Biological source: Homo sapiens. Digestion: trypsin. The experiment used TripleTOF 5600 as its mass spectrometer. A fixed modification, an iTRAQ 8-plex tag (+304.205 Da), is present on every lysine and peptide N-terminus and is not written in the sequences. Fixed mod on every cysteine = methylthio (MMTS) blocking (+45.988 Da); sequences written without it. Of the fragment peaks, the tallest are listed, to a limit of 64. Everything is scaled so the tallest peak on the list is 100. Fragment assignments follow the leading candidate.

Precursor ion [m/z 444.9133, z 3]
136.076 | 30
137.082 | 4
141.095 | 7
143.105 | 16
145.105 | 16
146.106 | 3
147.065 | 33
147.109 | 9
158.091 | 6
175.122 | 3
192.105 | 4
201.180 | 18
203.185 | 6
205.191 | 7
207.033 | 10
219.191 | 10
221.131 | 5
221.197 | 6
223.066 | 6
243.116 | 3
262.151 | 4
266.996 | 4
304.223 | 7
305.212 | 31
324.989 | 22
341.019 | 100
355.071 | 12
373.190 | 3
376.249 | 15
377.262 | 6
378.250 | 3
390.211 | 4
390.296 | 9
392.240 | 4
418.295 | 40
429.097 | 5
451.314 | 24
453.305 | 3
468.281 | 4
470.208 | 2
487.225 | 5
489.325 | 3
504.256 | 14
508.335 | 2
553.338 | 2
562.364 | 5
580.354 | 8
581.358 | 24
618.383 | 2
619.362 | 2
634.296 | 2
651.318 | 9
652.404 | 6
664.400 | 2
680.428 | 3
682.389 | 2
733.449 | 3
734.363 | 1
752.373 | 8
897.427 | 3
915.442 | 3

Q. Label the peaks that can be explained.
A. 175.122 = y1, 262.151 = y2, 390.211 = y3, 504.256 = y4, 651.318 = y5, 752.373 = y6, 915.442 = y7, 418.295 = b1, 581.358 = b2, 158.091 = y1-NH3, 487.225 = y4-NH3, 634.296 = y5-NH3, 734.363 = y6-H2O, 897.427 = y7-H2O, 664.400 = b3-H2O, 390.296 = a1, 136.076 = Imm-Y, 305.212 = cleaved tag

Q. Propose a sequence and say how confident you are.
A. IYTFNQSR (confident, 99%)

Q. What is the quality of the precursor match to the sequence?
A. Referenced to the computed m/z of 444.9120, the error is +3.0 ppm.

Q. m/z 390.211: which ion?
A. m/z 390.211 is assigned as y3, that is, the last 3 residues (QSR), charge 1+.

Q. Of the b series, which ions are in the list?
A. b1 and b2.

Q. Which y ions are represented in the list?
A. y1, y2, y3, y4, y5, y6 and y7.